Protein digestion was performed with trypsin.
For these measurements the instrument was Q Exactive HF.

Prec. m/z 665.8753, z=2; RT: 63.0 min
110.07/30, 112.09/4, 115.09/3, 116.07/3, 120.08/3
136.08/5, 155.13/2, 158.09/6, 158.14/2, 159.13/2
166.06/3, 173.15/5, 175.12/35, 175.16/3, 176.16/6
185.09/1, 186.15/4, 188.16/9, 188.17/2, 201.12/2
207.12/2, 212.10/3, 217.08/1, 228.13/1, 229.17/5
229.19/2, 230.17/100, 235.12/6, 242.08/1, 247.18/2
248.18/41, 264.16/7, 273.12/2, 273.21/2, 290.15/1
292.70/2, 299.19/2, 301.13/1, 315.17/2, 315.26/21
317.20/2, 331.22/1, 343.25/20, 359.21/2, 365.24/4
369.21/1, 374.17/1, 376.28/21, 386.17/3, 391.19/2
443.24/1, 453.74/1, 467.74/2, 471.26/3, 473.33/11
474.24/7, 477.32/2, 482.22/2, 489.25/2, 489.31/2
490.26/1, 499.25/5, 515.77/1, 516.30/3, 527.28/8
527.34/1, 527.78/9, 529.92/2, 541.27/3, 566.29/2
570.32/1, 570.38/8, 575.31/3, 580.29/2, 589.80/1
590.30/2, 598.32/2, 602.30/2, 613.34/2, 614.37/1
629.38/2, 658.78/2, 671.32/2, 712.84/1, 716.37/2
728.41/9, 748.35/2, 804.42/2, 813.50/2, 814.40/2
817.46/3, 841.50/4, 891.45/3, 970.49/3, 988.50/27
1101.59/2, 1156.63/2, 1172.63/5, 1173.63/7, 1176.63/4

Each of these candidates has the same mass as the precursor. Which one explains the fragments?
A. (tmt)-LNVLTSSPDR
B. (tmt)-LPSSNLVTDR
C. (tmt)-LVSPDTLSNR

B fits best. The b and y ion matches total 6 for A, 13 for B and 4 for C.

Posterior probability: 99%
Interpreted peaks:
| m/z | ion |
|---|---|
| 112.09 | R-NH3 immonium |
| 158.09 | y1-NH3 |
| 175.12 | y1 |
| 230.17 | whole tag |
| 273.12 | y2-NH3 |
| 290.15 | y2 |
| 315.17 | internal SNL |
| 315.26 | a1 |
| 343.25 | b1 |
| 374.17 | y3-NH3 |
| 386.17 | internal PSSN |
| 391.19 | y3 |
| 490.26 | y4 |
| 499.25 | internal PSSNL |
| 527.34 | b3 |
| 598.32 | internal PSSNLV |
| 614.37 | b4 |
| 728.41 | b5 |
| 804.42 | y7 |
| 813.50 | a6 |
| 841.50 | b6 |
| 891.45 | y8 |
| 970.49 | y9-H2O |
| 988.50 | y9 |
| 1156.63 | b9 |